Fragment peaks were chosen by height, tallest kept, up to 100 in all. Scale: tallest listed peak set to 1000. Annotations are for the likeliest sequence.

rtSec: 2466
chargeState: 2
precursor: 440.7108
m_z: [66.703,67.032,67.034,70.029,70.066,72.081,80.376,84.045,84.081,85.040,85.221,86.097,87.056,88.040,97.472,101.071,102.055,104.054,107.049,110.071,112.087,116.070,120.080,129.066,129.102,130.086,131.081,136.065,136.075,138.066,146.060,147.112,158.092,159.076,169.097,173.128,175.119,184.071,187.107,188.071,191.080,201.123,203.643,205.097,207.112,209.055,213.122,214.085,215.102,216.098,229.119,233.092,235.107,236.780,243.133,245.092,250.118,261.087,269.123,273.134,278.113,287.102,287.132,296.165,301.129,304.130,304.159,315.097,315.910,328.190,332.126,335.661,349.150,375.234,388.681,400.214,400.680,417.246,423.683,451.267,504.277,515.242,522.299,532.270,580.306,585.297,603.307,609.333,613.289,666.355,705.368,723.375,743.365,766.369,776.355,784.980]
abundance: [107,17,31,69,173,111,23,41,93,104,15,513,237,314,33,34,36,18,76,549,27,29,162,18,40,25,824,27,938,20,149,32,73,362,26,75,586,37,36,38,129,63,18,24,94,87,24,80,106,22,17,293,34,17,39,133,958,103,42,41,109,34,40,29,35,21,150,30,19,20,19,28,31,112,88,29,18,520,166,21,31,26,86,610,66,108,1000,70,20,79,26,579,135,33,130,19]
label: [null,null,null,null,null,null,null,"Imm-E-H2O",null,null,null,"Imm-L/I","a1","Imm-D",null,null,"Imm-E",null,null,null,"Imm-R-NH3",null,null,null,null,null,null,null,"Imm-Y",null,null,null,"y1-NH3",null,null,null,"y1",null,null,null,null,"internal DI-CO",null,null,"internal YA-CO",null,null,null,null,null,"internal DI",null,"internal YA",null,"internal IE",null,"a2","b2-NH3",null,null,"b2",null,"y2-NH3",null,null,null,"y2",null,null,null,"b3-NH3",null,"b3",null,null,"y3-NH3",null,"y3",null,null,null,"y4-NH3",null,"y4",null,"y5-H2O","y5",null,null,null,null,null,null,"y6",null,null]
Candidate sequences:
1. NYADIER, probability 0.99
Molecular formula: C37H57N11O14 | Mass error: -1.8 ppm | Share of listed intensity explained: 52% | Bonds covered: 6 of 6 | Protein: Dihydrolipoyllysine-residue succinyltransferase component of 2-oxoglutarate dehydrogenase complex, mitochondrial (Dlst, Q9D2G2) | Location: 340-346 | Protein's organism: Mus musculus | Specificity: one end was not made by the enzyme

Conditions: The sample is from Mus musculus. Conditions of this sample: genotype: wild type. The digesting enzyme was trypsin. MS2 spectra: HCD, acquired on Q Exactive Plus.